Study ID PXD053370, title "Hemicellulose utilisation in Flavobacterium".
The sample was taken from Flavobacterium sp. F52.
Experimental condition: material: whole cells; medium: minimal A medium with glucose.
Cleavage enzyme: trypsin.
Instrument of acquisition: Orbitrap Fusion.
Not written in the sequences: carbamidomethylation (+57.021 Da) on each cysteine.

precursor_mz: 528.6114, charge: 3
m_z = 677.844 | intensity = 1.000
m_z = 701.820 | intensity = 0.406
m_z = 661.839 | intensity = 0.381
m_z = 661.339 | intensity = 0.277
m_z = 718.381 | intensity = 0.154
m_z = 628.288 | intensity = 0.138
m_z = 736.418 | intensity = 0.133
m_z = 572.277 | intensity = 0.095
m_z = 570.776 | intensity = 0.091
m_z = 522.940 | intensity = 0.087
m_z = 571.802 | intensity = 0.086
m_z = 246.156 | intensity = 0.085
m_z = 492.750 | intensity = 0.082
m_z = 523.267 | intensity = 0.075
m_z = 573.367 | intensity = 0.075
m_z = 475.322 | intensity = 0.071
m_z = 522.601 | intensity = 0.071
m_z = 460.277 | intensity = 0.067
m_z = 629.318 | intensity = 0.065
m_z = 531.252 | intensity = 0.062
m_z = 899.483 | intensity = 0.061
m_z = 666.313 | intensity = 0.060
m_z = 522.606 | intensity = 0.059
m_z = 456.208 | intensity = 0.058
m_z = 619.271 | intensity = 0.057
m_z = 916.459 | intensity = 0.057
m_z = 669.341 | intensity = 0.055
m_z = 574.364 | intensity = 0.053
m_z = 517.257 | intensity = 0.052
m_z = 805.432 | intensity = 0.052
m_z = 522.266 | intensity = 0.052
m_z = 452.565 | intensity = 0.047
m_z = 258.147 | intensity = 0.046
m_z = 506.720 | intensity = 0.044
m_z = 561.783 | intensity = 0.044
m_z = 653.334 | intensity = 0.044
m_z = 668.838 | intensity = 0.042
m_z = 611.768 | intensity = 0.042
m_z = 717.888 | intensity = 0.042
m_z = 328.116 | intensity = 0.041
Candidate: TKPDDKYYLLAEK, 0.99
PTMs: none; Elemental formula: C73H114N16O23; Calculated monoisotopic mass: 1582.8243 Da; Mass error: -7.5 ppm; Bond coverage: 7 of 12; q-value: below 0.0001; Neutral mass: 1582.812 Da; Residues whose order the peaks leave open: T1-K2, D5-K6, L10-K13
Peak identities: 677.84 y11++, 736.42 y6, 522.94 prec-NH3+++, 571.80 y9++, 573.37 y5, 460.28 y4, 629.32 y10++, 899.48 y7, 522.61 prec-H2O+++, 456.21 internal KPDD, 619.27 internal PDDKY, 669.34 y11-NH3++, 258.15 y2-H2O, 668.84 y11-H2O++